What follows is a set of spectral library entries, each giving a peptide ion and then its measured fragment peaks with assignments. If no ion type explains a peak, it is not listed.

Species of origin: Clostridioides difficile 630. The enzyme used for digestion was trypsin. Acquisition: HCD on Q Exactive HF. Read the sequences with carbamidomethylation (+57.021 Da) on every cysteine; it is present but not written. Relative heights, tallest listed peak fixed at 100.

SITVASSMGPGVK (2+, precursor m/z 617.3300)
(129.103; 8) = y1-H2O+
(130.086; 4) = y1-NH3+
(147.113; 5) = y1+
(173.129; 100) = a2+
(183.113; 4) = b2-H2O+
(201.124; 37) = b2+
(215.139; 2) = IT internal
(246.182; 1) = y2+
(254.150; 3) = PGV internal
(258.145; 3) = VAS internal
(272.162; 5) = TVA internal
(284.161; 29) = b3-H2O+
(302.172; 15) = b3+
(311.172; 3) = GPGV internal
(383.230; 9) = b4-H2O+
(400.257; 20) = y4+
(457.278; 20) = y5+
(588.318; 8) = y6+
(675.351; 12) = y7+
(762.383; 33) = y8+
(815.413; 5) = y9-H2O+
(833.419; 64) = y9+
(932.486; 17) = y10+
(1015.520; 1) = y11-H2O+
(1033.536; 32) = y11+
Estimated confidence: very strong, 99%

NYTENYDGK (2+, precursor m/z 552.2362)
(102.055; 13) = Imm-E
(129.102; 100) = y1-H2O+
(130.086; 12) = y1-NH3+
(136.076; 97) = Imm-Y
(147.113; 18) = y1+
(186.124; 6) = y2-H2O+
(204.134; 48) = y2+
(250.119; 97) = a2+
(261.087; 10) = b2-NH3+
(278.113; 18) = b2+
(319.162; 43) = y3+
(345.141; 7) = TEN internal
(464.213; 6) = y4-H2O+
(482.226; 18) = y4+
(596.268; 20) = y5+
(707.300; 7) = y6-H2O+
(725.311; 19) = y6+
(808.348; 7) = y7-H2O+
(826.358; 42) = y7+
Estimated confidence: very strong, 99%

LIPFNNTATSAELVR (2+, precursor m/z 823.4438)
(120.081; 26) = Imm-F
(175.119; 28) = y1+
(199.180; 39) = a2+
(217.134; 94) = PF-CO internal
(227.177; 9) = b2+
(245.128; 43) = PF internal
(359.170; 35) = PFN internal
(387.273; 21) = y3+
(473.217; 10) = PFNN internal
(587.353; 9) = y5+
(674.385; 29) = y6+
(701.358; 10) = y13-H2O++
(701.854; 52) = y13-NH3++
(710.364; 69) = y13++
(775.434; 82) = y7+
(846.470; 88) = y8+
(947.508; 66) = y9+
(1044.527; 9) = y10-NH3+
(1061.559; 47) = y10+
(1158.571; 24) = y11-NH3+
(1175.603; 100) = y11+
(1419.725; 61) = y13+
Estimated confidence: strong, 90%

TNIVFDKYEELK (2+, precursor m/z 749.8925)
(102.056; 3) = Imm-E
(120.081; 29) = Imm-F
(129.102; 27) = y1-H2O+
(130.087; 12) = y1-NH3+
(136.076; 15) = Imm-Y
(147.113; 19) = y1+
(198.087; 2) = b2-H2O+
(199.071; 3) = b2-NH3+
(200.139; 8) = NI-CO internal
(216.098; 100) = b2+
(228.136; 5) = NI internal
(242.188; 2) = y2-H2O+
(243.135; 2) = EL internal
(244.130; 2) = DK internal
(260.196; 13) = y2+
(293.113; 2) = YE internal
(301.187; 5) = a3+
(329.183; 34) = b3+
(389.238; 3) = y3+
(422.156; 2) = YEE internal
(428.251; 3) = b4+
(518.283; 5) = y4+
(536.264; 2) = y8++
(585.810; 2) = y9++
(642.345; 3) = y10++
(681.343; 10) = y5+
(809.449; 10) = y6+
(924.464; 13) = y7+
(1053.517; 3) = y8-H2O+
(1071.538; 42) = y8+
(1170.603; 29) = y9+
(1239.586; 2) = b10+
(1283.687; 7) = y10+
Estimated confidence: very strong, 99%

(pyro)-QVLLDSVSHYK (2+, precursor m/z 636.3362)
(110.072; 10) = Imm-H
(129.103; 22) = y1-H2O+
(130.086; 9) = y1-NH3+
(136.076; 18) = Imm-Y
(147.113; 14) = y1+
(183.113; 18) = a2+
(197.104; 2) = SH-CO internal
(199.181; 21) = LL-CO internal
(201.123; 11) = LD-CO internal
(211.108; 5) = b2+
(225.099; 9) = SH internal
(227.176; 10) = LL internal
(229.119; 14) = LD internal
(296.198; 8) = a3+
(301.130; 5) = HY internal
(310.177; 16) = y2+
(324.193; 31) = b3+
(342.203; 18) = LLD internal
(388.162; 5) = SHY internal
(409.282; 2) = a4+
(411.196; 4) = SVSH internal
(437.275; 8) = b4+
(447.236; 16) = y3+
(465.738; 2) = y8-H2O++
(474.742; 5) = y8++
(534.267; 29) = y4+
(552.307; 4) = b5+
(572.306; 5) = y10-NH3++
(633.339; 12) = y5+
(720.368; 49) = y6+
(817.386; 12) = y7-H2O+
(835.395; 100) = y7+
(948.479; 31) = y8+
(1061.561; 4) = y9+
Estimated confidence: very strong, 99%